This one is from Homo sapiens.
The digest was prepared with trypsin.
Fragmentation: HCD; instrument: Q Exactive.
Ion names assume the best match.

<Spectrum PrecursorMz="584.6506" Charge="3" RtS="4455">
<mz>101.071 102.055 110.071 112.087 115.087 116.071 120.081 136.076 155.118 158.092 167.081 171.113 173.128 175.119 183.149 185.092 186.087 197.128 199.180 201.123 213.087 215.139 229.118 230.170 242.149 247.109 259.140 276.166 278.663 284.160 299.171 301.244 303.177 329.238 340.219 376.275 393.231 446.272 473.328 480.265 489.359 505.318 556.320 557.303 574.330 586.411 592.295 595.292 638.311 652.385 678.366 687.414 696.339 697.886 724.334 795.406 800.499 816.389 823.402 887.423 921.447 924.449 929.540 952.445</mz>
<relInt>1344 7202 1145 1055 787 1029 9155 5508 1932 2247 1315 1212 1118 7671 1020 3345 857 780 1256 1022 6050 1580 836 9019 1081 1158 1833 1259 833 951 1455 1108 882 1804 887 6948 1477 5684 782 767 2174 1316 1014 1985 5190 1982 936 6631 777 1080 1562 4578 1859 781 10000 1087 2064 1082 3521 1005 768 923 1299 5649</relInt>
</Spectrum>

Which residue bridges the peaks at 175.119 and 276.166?
Gap of 101.047 observed, consistent with residue mass 101.048 for threonine (T).

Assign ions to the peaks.
724.334 is b4; 230.170 is cleaved tag; 175.119 is y1; 102.055 is E immonium; 595.292 is b3; 446.272 is y4; 952.445 is b6; 136.076 is Y immonium; 574.330 is y5; 687.414 is y6; 823.402 is b5; 158.092 is y1-NH3; 800.499 is y7; 557.303 is y5-NH3; 696.339 is a4; 259.140 is y2-NH3; 215.139 is int LT; 393.231 is b1; 299.171 is int IQG; 101.071 is Q immonium; 929.540 is y8; 276.166 is y2; 171.113 is int GL; 795.406 is a5; 242.149 is int IQ; 112.087 is R-NH3 immonium; 201.123 is int EV-CO; 556.320 is y5-H2O; 924.449 is a6; 186.087 is int QG; 229.118 is int EV; 278.663 is y5-H2O 2+; 197.128 is int LT-H2O; 480.265 is b2

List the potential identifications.
(tmt)-YSDEVEIIQGLTR, very high, 99%

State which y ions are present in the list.
y1, y2, y4, y5, y6, y7 and y8.

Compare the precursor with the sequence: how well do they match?
Calculated m/z: 584.6507; error: -0.3 ppm.

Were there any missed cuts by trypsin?
None.

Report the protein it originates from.
Collagen alpha-1(VI) chain (COL6A1, P12109), residues 93 to 105.